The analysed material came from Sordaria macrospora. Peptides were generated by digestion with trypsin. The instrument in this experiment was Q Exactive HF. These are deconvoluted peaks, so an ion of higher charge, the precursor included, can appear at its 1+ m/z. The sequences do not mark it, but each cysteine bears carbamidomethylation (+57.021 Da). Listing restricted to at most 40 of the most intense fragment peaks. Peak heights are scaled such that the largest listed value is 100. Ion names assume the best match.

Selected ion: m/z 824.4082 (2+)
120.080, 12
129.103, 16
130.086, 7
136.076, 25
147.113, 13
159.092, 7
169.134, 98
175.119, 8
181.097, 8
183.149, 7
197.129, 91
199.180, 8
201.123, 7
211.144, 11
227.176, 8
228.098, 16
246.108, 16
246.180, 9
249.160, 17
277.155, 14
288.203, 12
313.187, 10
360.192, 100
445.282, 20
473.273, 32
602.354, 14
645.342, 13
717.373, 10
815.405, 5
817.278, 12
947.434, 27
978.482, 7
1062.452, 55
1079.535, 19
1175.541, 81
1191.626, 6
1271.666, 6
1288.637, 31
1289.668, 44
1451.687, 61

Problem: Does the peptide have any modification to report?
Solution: No modification to report.

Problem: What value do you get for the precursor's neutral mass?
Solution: 1646.802 Da = 2 × (m/z − 1.00728).

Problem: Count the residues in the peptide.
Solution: Peptide length = 14 residues.

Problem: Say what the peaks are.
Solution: 360.192: b3, 169.134: a2, 197.129: b2, 1175.541: y10, 1451.687: y12, 1062.452: y9, 473.273: b4, 1288.637: y11, 947.434: y8, 136.076: Y immonium, 445.282: a4, 249.160: internal-YL-CO, 129.103: y1-H2O, 277.155: internal-YL, 602.354: y5, 147.113: y1, 717.373: y6, 246.180: y2, 199.180: internal-LL-CO, 227.176: internal-LL, 130.086: y1-NH3, 815.405: parent-H2O++

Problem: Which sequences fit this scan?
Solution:
1) PVYLLDDDDENLVK (0.99)

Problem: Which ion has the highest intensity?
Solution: mz=360.192; ion=b3; description=the first 3 residues (PVY), charge 1+